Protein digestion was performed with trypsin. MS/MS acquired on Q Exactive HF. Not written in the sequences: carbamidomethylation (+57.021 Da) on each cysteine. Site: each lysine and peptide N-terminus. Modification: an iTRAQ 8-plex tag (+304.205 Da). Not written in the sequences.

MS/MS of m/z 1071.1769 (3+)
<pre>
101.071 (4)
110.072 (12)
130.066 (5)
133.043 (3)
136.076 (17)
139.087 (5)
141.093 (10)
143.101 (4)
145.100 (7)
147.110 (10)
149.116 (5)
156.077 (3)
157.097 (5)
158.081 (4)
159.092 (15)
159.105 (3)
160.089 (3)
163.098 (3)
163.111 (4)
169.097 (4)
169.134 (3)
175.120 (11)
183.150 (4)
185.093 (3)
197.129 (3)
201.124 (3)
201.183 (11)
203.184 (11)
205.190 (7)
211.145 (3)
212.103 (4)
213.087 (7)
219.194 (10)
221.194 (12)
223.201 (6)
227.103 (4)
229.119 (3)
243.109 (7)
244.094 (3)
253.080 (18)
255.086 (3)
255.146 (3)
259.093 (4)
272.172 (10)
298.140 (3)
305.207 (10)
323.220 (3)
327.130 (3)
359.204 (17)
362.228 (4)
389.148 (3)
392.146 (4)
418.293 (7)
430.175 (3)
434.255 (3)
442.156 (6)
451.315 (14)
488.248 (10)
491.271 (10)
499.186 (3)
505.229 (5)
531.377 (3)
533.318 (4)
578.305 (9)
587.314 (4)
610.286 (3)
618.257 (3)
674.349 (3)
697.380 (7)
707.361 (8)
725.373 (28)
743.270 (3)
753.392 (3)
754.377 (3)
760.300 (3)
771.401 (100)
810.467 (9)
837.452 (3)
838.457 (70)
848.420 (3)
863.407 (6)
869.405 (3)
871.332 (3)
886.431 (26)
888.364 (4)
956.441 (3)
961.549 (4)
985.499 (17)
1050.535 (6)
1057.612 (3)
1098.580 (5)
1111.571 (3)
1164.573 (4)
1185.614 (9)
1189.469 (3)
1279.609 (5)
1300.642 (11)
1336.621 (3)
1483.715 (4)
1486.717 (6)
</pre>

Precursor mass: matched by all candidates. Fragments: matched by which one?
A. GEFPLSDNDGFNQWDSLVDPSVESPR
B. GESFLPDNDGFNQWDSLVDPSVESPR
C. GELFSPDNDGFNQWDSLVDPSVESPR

B: GESFLPDNDGFNQWDSLVDPSVESPR. Matching b and y ions: 20 for A, 23 for B and 21 for C.

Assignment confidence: 99%
Marked peaks:
* 175.120 = y1+
* 272.172 = y2+
* 359.204 = y3+
* 488.248 = y4+
* 587.314 = y5+
* 674.349 = y6+
* 771.401 = y7+
* 886.431 = y8+
* 985.499 = y9+
* 1098.580 = y10+
* 1185.614 = y11+
* 1300.642 = y12+
* 1486.717 = y13+
* 362.228 = b1+
* 491.271 = b2+
* 578.305 = b3+
* 725.373 = b4+
* 838.457 = b5+
* 1050.535 = b7+
* 1164.573 = b8+
* 1279.609 = b9+
* 1336.621 = b10+
* 1483.715 = b11+
* 255.146 = y2-NH3+
* 753.392 = y7-H2O+
* 754.377 = y7-NH3+
* 869.405 = y8-NH3+
* 707.361 = b4-H2O+
* 697.380 = a4+
* 810.467 = a5+
* 157.097 = internal PS-CO
* 183.150 = internal LP-CO
* 185.093 = internal PS
* 201.124 = internal SL
* 211.145 = internal LP
* 213.087 = internal PD
* 229.119 = internal VE
* 243.109 = internal NQ
* 327.130 = internal PDN
* 389.148 = internal WDS
* 430.175 = internal QWD
* 442.156 = internal PDND
* 101.071 = immonium Q
* 159.092 = immonium W